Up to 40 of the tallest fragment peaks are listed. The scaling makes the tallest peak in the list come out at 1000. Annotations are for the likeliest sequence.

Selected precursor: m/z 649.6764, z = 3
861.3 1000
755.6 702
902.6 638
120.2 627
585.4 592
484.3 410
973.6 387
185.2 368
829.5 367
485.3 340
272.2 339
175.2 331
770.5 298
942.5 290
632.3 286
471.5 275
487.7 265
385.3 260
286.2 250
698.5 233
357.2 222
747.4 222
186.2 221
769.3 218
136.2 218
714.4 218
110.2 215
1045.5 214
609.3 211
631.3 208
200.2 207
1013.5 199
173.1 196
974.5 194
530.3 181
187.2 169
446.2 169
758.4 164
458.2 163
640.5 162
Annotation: y(1) at 175.2; y(2) at 272.2; y(3) at 385.3; y(4) at 484.3; y(5) at 585.4; y(6) at 698.5; y(7) at 755.6; y(8) at 902.6; y(9) at 973.6; b(5) at 632.3; b(6) at 747.4; b(7) at 861.3; b(9) at 1045.5; b(15)-H2O^2+ at 829.5; b(8)^2+ or y(9)^2+ at 487.7; imm H at 110.2; imm F at 120.2
Plausible peptides:
1) HM(+15.99)TVFDNIAFGLTVLPR, 0.99
Modifications: oxidation on M2 | Calculated monoisotopic mass: 1946.0084 Da | Mass error: -0.5 ppm | Share of listed intensity explained: 58% | Residues the ladder does not order: H1-F5

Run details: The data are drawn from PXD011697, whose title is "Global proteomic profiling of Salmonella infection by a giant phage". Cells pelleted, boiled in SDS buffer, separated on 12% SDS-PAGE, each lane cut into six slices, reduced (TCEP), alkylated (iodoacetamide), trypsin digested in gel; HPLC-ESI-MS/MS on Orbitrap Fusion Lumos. Experimental condition: organism: Salmonella enterica serovar Typhimurium; material: cells; medium: M9CA medium with glucose. Proteins were cut into peptides with trypsin. MS used: Orbitrap Fusion Lumos. Fragment tolerance: 0.5 m/z.